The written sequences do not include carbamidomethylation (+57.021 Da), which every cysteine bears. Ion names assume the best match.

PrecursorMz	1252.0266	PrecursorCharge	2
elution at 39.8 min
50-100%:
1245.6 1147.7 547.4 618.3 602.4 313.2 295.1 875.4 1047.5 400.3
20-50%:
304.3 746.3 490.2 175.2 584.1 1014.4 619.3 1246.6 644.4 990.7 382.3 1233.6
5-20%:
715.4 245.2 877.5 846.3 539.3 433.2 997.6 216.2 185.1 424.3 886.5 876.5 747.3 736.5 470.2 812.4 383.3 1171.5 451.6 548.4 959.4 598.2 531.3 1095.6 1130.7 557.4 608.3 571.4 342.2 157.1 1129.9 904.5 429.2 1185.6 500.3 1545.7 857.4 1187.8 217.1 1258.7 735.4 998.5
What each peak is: y1 (175.2), y2 (304.3), y3 (433.2), y4 (490.2), y5 (547.4), y6 (618.3), y7 (746.3), y8 (875.4), y9 (990.7), y10 (1047.5), y12 (1245.6), b2 (245.2), b3 (342.2), b4 (429.2), b5 (557.4), b6 (644.4), b8 (846.3), b9 (959.4), b12 (1258.7), y1-H2O (157.1), y8-H2O (857.4), b5-H2O (539.3), y5 13C (548.4), y6 13C (619.3), y7 13C (747.3), y8 13C (876.5), y12 13C (1246.6)
ID: DEPSQSSDLGNQPTGDEQAGGEER
Confidence: very strong, 99%
Other contenders: none
Mods: none
Molecular formula: C97H151N31O47
Calculated mass: 2502.0379 Da
Explained intensity: 50%
Cleavages seen: 18 of 23
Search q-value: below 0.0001

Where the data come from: The sample derives from Salmonella phage SPN3US. The sample: material: cells; medium: M9CA medium with glucose. Proteolysis: trypsin. Analysis was carried out on Orbitrap Fusion Lumos. Fragment tolerance: 0.5 m/z.